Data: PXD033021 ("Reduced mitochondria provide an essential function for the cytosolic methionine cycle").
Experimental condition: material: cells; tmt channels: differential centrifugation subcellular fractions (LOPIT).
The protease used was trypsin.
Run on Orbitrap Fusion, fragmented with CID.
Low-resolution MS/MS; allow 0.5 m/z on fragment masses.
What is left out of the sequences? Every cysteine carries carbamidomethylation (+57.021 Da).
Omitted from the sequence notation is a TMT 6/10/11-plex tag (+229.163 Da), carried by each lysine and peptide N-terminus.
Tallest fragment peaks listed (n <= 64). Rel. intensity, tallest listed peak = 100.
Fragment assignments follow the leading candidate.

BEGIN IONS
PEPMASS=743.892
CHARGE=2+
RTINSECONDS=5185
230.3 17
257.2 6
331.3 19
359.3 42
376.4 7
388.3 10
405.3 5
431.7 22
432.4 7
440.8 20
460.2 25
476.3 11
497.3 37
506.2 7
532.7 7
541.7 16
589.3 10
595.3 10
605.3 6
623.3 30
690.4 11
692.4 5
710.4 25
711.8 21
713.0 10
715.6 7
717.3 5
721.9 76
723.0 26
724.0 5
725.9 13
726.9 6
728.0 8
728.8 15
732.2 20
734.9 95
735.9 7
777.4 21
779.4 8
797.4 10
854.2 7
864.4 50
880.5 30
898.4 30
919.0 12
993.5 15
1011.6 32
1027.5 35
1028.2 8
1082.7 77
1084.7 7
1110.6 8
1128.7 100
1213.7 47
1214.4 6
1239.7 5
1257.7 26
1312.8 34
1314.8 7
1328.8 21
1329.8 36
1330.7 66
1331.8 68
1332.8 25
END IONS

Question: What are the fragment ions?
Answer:
405.3 y3
476.3 y4
589.3 y5
690.4 y6
777.4 y7
864.4 y8
1027.5 y9
1128.7 y10
359.3 b1
460.2 b2
623.3 b3
710.4 b4
797.4 b5
898.4 b6
1011.6 b7
1082.7 b8
1213.7 b9
1312.8 b10
257.2 y2-17
388.3 y3-17
1110.6 y10-18
605.3 b3-18
692.4 b4-18
779.4 b5-18
880.5 b6-18
993.5 b7-18
331.3 a1
432.4 a2
595.3 a3
734.9 p-18^2

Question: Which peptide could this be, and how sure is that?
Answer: ETYSSTLAMVR (very high, 99%)